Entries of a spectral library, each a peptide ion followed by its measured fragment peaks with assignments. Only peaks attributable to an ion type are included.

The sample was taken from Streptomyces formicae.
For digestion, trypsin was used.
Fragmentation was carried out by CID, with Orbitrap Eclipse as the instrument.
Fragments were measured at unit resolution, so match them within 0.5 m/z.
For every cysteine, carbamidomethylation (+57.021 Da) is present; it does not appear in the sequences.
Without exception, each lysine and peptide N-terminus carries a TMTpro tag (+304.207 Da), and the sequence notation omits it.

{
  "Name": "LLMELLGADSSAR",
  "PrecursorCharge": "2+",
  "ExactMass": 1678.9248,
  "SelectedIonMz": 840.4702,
  "ions": [[390.3, 14, "a1"], [418.2, 47, "b1"], [420.2, 59, "y4"], [531.4, 37, "b2"], [535.3, 7, "y5"], [606.3, 9, "y6"], [662.4, 22, "b3"], [663.3, 41, "y7"], [664.4, 7, "y7 isotope"], [776.3, 26, "y8"], [791.4, 50, "b4"], [831.4, 27, "precursor-H2O++"], [889.4, 31, "y9"], [904.6, 44, "b5"], [1017.6, 47, "b6"], [1018.5, 40, "y10"], [1074.5, 9, "b7"], [1145.6, 12, "b8"], [1149.6, 61, "y11"], [1150.5, 11, "y11 isotope"], [1260.7, 93, "b9"], [1261.7, 13, "b9 isotope"], [1262.6, 100, "y12"], [1263.6, 16, "y12 isotope"], [1505.8, 8, "b12"]]
}
Conf.: 99%

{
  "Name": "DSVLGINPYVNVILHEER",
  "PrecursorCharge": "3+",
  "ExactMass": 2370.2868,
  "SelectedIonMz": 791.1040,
  "ions": [[304.1, 10, "y2"], [433.2, 9, "y3"], [550.8, 17, "b8++"], [570.3, 33, "y4"], [571.3, 13, "y4 isotope"], [588.3, 8, "b3-H2O"], [606.4, 28, "b3"], [607.4, 9, "b3 isotope"], [632.3, 8, "b9++"], [681.9, 8, "b10++"], [683.4, 33, "y5"], [684.2, 11, "y5 isotope"], [684.8, 46, "y11++"], [719.4, 35, "b4"], [720.4, 16, "b4 isotope"], [741.8, 21, "y12++"], [776.5, 67, "b5"], [777.4, 29, "b5 isotope"], [796.5, 35, "y6"], [797.4, 19, "y6 isotope"], [889.6, 58, "b6"], [890.5, 30, "b6 isotope"], [895.5, 10, "y7"], [970.4, 11, "b15++"], [1003.6, 100, "b7"], [1004.6, 64, "b7 isotope"], [1009.6, 52, "y8"], [1010.5, 37, "y8 isotope"], [1035.0, 21, "b16++"], [1099.5, 13, "b17++"], [1108.6, 37, "y9"], [1368.7, 34, "y11"]]
}
Conf.: 99%

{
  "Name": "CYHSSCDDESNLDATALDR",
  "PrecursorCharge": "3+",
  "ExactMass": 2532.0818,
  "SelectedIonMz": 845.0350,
  "ions": [[403.2, 25, "y3"], [550.2, 51, "b6++"], [646.3, 25, "y6"], [665.3, 27, "b8++"], [729.8, 22, "b9++"], [761.4, 32, "y7"], [765.3, 31, "b3"], [773.7, 21, "b10++"], [830.3, 24, "b11++"], [1075.5, 21, "y10"], [1099.5, 100, "b6"]]
}
Conf.: 99%

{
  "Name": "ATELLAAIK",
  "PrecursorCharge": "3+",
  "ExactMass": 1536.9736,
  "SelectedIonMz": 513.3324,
  "ions": [[416.9, 13, "b5++"], [451.3, 60, "y1"], [488.0, 100, "b7++"], [544.5, 82, "b8++"], [564.4, 26, "y2"], [565.4, 4, "y2 isotope"], [635.4, 12, "y3"], [636.4, 2, "y3 isotope"], [832.5, 2, "b5"], [974.6, 2, "b7"]]
}
Conf.: 99%

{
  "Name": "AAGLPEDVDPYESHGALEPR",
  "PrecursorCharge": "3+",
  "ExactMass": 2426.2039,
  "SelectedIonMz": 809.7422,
  "ions": [[272.1, 22, "y2"], [390.1, 7, "y7++"], [504.3, 6, "b3"], [617.3, 63, "b4"], [618.4, 15, "b4 isotope"], [628.8, 100, "y11++"], [642.4, 18, "y6"], [643.3, 6, "y6 isotope"], [685.8, 9, "y12++"], [735.8, 10, "y13++"], [779.4, 12, "y7"], [780.3, 5, "y7 isotope"], [792.9, 4, "y14++"], [843.5, 5, "b6"], [866.5, 11, "y8"], [867.5, 7, "y8 isotope"], [906.2, 12, "y16++"], [957.4, 5, "b16++"], [958.5, 17, "b7"], [959.5, 8, "b7 isotope"], [995.5, 9, "y9"], [996.5, 6, "y9 isotope"], [1014.4, 9, "b17++"], [1057.5, 15, "b8"], [1058.5, 5, "b8 isotope"], [1079.0, 83, "b18++"], [1172.6, 77, "b9"], [1173.6, 52, "b9 isotope"], [1255.6, 23, "y11"], [1370.7, 8, "y12"]]
}
Conf.: 99%

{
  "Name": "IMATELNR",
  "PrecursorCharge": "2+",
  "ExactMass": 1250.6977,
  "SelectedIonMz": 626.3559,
  "ions": [[385.2, 9, "y3-NH3"], [390.3, 14, "a1"], [402.3, 38, "y3"], [418.3, 66, "b1"], [549.3, 27, "b2"], [617.4, 91, "precursor-H2O++"], [703.3, 21, "y6"], [721.5, 9, "b4"], [834.5, 100, "y7"], [850.4, 59, "b5"], [963.6, 20, "b6"], [1077.6, 24, "b7"]]
}
Conf.: 99%